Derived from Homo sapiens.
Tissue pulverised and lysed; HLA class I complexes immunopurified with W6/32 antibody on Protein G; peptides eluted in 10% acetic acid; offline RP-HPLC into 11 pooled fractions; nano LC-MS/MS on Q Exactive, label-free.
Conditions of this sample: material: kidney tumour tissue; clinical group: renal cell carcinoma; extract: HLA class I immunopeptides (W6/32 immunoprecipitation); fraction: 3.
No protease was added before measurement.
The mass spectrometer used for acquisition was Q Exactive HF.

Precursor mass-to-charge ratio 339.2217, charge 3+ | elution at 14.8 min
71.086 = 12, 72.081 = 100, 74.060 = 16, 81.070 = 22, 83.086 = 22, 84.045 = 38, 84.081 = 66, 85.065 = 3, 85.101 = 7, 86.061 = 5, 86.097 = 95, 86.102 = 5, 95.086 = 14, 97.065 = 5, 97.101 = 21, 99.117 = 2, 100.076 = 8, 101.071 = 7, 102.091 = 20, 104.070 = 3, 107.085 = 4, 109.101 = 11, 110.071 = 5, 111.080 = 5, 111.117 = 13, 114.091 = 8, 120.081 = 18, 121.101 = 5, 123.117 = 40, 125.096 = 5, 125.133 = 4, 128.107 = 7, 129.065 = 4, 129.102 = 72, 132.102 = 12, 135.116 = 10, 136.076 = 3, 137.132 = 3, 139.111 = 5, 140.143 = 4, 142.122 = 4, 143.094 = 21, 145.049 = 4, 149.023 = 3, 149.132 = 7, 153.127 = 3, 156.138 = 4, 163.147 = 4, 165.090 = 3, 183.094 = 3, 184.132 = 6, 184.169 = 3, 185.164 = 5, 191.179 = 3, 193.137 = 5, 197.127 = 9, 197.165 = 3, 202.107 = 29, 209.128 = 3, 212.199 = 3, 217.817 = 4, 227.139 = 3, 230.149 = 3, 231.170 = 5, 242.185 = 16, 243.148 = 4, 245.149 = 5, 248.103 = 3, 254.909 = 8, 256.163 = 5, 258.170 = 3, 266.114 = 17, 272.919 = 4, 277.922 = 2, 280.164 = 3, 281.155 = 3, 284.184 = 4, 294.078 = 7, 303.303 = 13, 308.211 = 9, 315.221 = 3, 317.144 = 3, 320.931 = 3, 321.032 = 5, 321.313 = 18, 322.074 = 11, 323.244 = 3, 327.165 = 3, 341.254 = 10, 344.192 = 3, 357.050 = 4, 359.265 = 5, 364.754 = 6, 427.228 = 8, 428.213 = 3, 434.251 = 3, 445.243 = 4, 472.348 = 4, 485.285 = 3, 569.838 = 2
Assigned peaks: 72.081 -> immonium V, 74.060 -> immonium T, 84.081 -> immonium K-NH3, 86.097 -> immonium L/I, 114.091 -> y1-H2O, 132.102 -> y1, 230.149 -> b2, 231.170 -> y2, 317.144 -> internal-TNT, 327.165 -> b3-NH3, 341.254 -> y3-H2O, 344.192 -> b3, 359.265 -> y3, 427.228 -> b4-H2O, 428.213 -> b4-NH3, 445.243 -> b4, 472.348 -> y4
Match: KTNTVLKVL - 0.99
Elemental formula: C46H86N12O13 | Matched intensity: 33% | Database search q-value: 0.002 | Organism: Homo sapiens | Order not fixed by the main ion series: K1-T2